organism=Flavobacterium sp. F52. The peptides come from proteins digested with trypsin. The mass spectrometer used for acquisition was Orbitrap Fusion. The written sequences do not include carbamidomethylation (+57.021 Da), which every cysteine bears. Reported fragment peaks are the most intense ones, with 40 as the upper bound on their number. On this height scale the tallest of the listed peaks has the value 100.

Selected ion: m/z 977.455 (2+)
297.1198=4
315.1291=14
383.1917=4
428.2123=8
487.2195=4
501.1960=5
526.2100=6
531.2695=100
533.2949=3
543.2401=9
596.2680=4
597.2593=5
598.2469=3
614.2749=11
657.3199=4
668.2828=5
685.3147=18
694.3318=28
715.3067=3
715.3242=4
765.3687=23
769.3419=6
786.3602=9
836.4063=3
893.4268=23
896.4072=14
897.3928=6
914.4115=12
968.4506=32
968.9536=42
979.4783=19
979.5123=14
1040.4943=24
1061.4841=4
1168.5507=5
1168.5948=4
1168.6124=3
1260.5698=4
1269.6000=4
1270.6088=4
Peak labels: 297.12 -> b(3)-H2O, 315.13 -> b(3), 531.27 -> y(5), 694.33 -> y(6), 765.37 -> y(7), 786.36 -> b(8), 836.41 -> y(8), 893.43 -> y(9), 896.41 -> b(9)-H2O, 897.39 -> b(9)-NH3, 914.41 -> b(9), 968.45 -> precursor-H2O^2, 968.95 -> precursor-H2O^2 M+1, 1040.49 -> y(10), 1061.48 -> b(10), 1168.55 -> y(11), 1260.57 -> b(13)
Best candidate: QADTDAAIQFGAAYPMGAR (highly likely)
Calculated mass: 1952.9051 Da | Intensity explained: 70% | Bonds covered: 8 of 18 | Protein: Glycine C-acetyltransferase (BB050_00222, A0AAC9GGL0) | Position in protein: 66-84 | Precursor neutral mass: 1952.895 Da | Order taken from the database: Q1-D3, T4-I8, P15-R19